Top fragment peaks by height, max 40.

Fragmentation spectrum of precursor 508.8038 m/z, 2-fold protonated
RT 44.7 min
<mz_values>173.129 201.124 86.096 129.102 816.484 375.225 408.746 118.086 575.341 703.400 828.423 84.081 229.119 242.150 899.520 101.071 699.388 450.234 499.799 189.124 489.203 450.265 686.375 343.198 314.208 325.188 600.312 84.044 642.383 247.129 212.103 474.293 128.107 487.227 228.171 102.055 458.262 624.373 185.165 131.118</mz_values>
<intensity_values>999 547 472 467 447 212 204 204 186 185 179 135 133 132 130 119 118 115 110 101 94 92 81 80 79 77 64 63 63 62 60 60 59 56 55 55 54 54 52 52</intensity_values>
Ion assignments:
m/z 118.086: y_1 +V
m/z 247.129: y_2 +E
m/z 375.225: y_3 +K
m/z 474.293: y_4 +V
m/z 575.341: y_5 +T
m/z 703.400: y_6 +Q
m/z 816.484: y_7 +I
m/z 408.746: y_7(2+)
m/z 201.124: b_2 +TV
m/z 314.208: b_3 +I
m/z 642.383: b_6 +QTV
m/z 899.520: b_8 +KE
m/z 450.265: b_8(2+)
m/z 229.119: y_2-H2O
m/z 686.375: y_6-NH3
m/z 343.198: y_6-H2O(2+)
m/z 624.373: b_6-H2O
m/z 173.129: a_2
m/z 499.799: p-H2O(2+)
m/z 228.171: int VK
m/z 242.150: int IQ
m/z 458.262: int TVKE
m/z 84.044: Imm-E-H2O
m/z 84.081: Imm-K-NH3
m/z 86.096: Imm-L/I
m/z 101.071: Imm-Q
m/z 102.055: Imm-E
Candidate sequences:
* TVIQTVKEV - 99%
Mods: none
Theoretical neutral mass: 1015.5914 Da
Precursor mass error: +1.7 ppm
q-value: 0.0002
Source protein: Protein DOP1A (DOP1A, Q5JWR5)
Location: 1873-1881
Taxon: Homo sapiens

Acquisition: Species: Homo sapiens. Sample conditions: run type: fraction series; strain: SK-N-MC expressing HLA-A*02:01; material: cells; health: Ewing sarcoma; treatment: interferon gamma; dose: 100 IU/mL; time: 24 h; extract: HLA class I peptides (bb7.2 immunoprecipitation); fraction: 6. No enzymatic digestion preceded the measurement of these peptides. MS instrument: Orbitrap Fusion | fragmentation: HCD.